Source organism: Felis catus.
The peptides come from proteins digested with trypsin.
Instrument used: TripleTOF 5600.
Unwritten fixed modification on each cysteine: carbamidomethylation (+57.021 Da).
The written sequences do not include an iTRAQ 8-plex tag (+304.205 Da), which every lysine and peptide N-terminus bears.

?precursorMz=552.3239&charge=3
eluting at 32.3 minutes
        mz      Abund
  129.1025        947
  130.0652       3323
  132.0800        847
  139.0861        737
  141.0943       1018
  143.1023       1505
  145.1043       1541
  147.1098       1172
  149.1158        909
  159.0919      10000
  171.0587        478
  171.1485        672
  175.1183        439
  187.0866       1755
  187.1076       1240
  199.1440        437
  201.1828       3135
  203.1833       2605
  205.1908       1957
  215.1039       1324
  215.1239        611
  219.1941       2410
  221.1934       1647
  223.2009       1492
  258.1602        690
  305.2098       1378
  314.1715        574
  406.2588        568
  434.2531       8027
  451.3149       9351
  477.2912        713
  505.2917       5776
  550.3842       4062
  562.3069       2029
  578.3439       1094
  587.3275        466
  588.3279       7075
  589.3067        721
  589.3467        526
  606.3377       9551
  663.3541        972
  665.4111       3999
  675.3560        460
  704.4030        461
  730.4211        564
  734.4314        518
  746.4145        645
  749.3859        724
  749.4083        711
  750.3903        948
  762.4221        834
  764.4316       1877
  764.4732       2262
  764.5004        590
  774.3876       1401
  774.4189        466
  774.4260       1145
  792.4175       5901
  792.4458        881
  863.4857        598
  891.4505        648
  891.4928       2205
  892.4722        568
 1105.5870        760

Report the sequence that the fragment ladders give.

Precursor m/z 552.3239, charge 3+, neutral mass 1653.950 Da.

We read the y series from the C-terminus, starting from water plus a proton (19.018):
y1 451.3149: +432.2971 = K(+304.21)
y2 550.3842: +99.0693 = V
y3 665.4111: +115.0269 = D
y4 764.4732: +99.0621 = V
What remains between the final y ion and the whole peptide (MH+)? 890.48 = a gap, not read here

We read the b series from the N-terminus, starting from a proton (1.007):
b1 434.2531: +433.2458 = E with the terminal +304.21
b2 505.2917: +71.0386 = A
b3 606.3377: +101.0460 = T
b4 792.4175: +186.0798 = W
b5 891.4928: +99.0753 = V
b7 1105.5870: +214.0942 = possibly D + V
Beyond the last b ion, up to the whole peptide (MH+, less water): 531.36 = possibly K(+304.21) + V

Spectrum assigned to EATWVVDVK (calc. 1653.955 Da).

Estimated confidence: high
Peak labels: 451.3149 y1 +K | 550.3842 y2 +V | 665.4111 y3 +D | 764.4732 y4 +V | 434.2531 b1 +E | 505.2917 b2 +A | 606.3377 b3 +T | 792.4175 b4 +W | 891.4928 b5 +V | 1105.5870 b7 +VD | 588.3279 b3-18 | 406.2588 a1 | 477.2912 a2 | 578.3439 a3 | 863.4857 a5 | 171.1485 int VV-28 | 187.1076 int VD-28 | 199.1440 int VV | 215.1039 int VD | 314.1715 int VVD | 159.0919 Imm-W | 305.2098 cleaved tag